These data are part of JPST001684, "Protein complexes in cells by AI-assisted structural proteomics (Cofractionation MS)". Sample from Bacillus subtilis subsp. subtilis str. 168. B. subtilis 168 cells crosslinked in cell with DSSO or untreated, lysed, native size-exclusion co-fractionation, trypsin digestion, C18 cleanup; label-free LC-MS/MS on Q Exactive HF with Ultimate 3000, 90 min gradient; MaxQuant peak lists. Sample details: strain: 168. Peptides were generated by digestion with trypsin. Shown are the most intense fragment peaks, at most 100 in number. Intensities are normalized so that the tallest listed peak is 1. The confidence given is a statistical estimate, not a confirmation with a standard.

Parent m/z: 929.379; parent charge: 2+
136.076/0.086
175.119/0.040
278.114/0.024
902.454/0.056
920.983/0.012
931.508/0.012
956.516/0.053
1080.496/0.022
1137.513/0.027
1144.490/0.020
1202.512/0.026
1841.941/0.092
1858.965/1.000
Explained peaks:
175.119: y1 +R
1144.490: y10
278.114: b3 +GGY
1080.496: y10-64
1137.513: y11-64
136.076: imm(Y)
First choice: GGYYSEGPAAEM[+15.9949]EMGHR - 30%; alternatively GGYYSEGPAAEMEM[+15.9949]GHR - 30%